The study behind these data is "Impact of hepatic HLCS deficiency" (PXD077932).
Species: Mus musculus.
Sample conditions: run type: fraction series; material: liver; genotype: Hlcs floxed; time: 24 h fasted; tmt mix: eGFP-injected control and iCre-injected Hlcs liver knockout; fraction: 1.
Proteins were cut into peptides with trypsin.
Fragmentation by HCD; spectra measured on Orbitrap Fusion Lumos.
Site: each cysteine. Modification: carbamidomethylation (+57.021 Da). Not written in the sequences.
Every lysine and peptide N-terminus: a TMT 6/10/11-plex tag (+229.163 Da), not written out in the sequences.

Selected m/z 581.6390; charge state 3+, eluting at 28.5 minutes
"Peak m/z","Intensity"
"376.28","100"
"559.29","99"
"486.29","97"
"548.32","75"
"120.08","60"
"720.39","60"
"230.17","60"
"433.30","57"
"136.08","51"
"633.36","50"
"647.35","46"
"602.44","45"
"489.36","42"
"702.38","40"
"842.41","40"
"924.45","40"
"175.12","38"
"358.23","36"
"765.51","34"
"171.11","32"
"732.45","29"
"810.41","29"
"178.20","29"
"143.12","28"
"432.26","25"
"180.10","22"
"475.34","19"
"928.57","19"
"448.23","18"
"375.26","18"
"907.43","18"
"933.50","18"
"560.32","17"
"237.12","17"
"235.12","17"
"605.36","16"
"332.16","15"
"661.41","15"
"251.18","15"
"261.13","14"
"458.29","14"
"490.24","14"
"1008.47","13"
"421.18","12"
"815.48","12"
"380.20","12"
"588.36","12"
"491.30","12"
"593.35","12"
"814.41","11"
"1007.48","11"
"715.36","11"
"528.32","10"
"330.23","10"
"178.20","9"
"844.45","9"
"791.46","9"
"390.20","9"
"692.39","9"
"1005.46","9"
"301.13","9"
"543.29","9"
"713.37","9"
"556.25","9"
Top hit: GAQFSVNYSQGSLR [very high]
PTMs: only the fixed ones
Chemical formula: C73[13C]4H120N21[15N]O24
Monoisotopic mass: 1741.8950 Da
Mass error: +0.1 ppm
Bond coverage: 10 of 13
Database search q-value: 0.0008
Observed mass: 1741.895 Da
Assignments: 175.12 y(1); 432.26 y(4); 560.32 y(5); 647.35 y(6); 810.41 y(7); 924.45 y(8); 358.23 b(2); 486.29 b(3); 633.36 b(4); 720.39 b(5); 933.50 b(7); 543.29 y(5)-NH3; 907.43 y(8)-NH3; 702.38 b(5)-H2O; 330.23 a(2); 458.29 a(3); 605.36 a(4); 692.39 a(5); 120.08 imm F; 136.08 imm Y; 230.17 cleaved tag